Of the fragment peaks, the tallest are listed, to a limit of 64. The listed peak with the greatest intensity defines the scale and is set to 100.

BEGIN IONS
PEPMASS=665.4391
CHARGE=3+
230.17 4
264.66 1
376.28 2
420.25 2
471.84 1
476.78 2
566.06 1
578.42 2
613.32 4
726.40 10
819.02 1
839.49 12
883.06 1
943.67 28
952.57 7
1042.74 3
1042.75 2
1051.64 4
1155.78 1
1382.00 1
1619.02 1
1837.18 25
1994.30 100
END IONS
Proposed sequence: [+229.1629]-GYYIIIVPLK[+229.1629]K[+229.1629] (prob. 99%)
Modified residues: a TMT 6/10/11-plex tag on the N-terminus, a TMT 6/10/11-plex tag on K10 and a TMT 6/10/11-plex tag on K11
Elemental formula: C90[13C]12H167N16[15N]3O20
Calculated mass: 1993.2948 Da
Precursor error: +0.3 ppm
Explained intensity: 83%
Backbone bonds with an ion: 6 of 10
Measured neutral mass: 1993.295 Da
Order not shown by the fragments: G1-Y3, P8-K10
Explained peaks: precursor+ 1994.30, y4+ 943.67, b5+ 839.49, b4+ 726.40, b6+ 952.57, b7+ 1051.64, b3+ 613.32, whole tag 230.17, y5+ 1042.74, y1+ 376.28, y6++ 578.42, b10+ 1619.02, y8+ 1382.00

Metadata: Species: Mus musculus. Experimental condition: material: brain myelin; mixed conditions: wild type and FA2H knockout at 6, 13 and 17 months. The enzyme used for digestion was trypsin. The mass spectrometer used for acquisition was LTQ Orbitrap Velos. Fragment peaks have been charge-reduced to 1+ wherever their charge could be determined.